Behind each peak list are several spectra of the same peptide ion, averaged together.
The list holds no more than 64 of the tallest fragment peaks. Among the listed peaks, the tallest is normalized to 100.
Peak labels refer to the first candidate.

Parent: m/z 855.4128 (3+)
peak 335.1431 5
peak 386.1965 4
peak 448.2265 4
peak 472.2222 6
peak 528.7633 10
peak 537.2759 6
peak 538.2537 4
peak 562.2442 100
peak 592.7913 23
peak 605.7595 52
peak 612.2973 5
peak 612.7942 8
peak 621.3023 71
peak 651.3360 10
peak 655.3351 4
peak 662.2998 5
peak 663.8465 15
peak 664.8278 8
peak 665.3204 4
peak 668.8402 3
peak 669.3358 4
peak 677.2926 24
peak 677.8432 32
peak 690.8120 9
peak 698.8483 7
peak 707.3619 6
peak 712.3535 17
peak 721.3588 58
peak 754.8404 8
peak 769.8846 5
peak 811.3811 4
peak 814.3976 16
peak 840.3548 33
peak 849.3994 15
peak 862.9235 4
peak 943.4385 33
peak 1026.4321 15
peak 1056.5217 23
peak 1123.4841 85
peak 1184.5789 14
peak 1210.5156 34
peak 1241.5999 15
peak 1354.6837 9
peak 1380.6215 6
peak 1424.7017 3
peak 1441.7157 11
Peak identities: 335.1431 y2 +C[Carbamidomethyl]R, 448.2265 y3 +L, 677.2926 y5 +DN, 840.3548 y6 +Y, 1026.4321 y7 +W, 1123.4841 y8 +P, 562.2442 y8^2, 1210.5156 y9 +S, 605.7595 y9^2, 662.2998 y10^2 +L, 1380.6215 y11 +G, 690.8120 y11^2, 754.8404 y12^2 +Q, 811.3811 y13^2 +L, 538.2537 b5, 651.3360 b6 +L, 814.3976 b7 +Y, 943.4385 b8 +E, 472.2222 b8^2, 1056.5217 b9 +L, 528.7633 b9^2, 1184.5789 b10 +Q, 592.7913 b10^2, 1241.5999 b11 +G, 621.3023 b11^2, 1354.6837 b12 +L, 677.8432 b12^2, 1441.7157 b13 +S, 721.3588 b13^2, 769.8846 b14^2 +P, 862.9235 b15^2 +W, 612.2973 b11-H2O^2, 612.7942 b11-NH3^2, 668.8402 b12-H2O^2, 669.3358 b12-NH3^2, 712.3535 b13-H2O^2, 849.3994 p-H2O^3, 386.1965 int(QGLS)
First choice: TALHDLYELQGLSPWYDNLC[Carbamidomethyl]R
How sure: very high
Alternative assignments: none close
Mods: carbamidomethylation on C20
Formula: C115H170N30O35S
Theoretical neutral mass: 2563.2166 Da
Backbone bonds with an ion: 14 of 20
Order not fixed by the main ion series: T1-D5, D17-N18, C20-R21

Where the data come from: The sample comes from Zea mays. Fragment ions were generated by CID.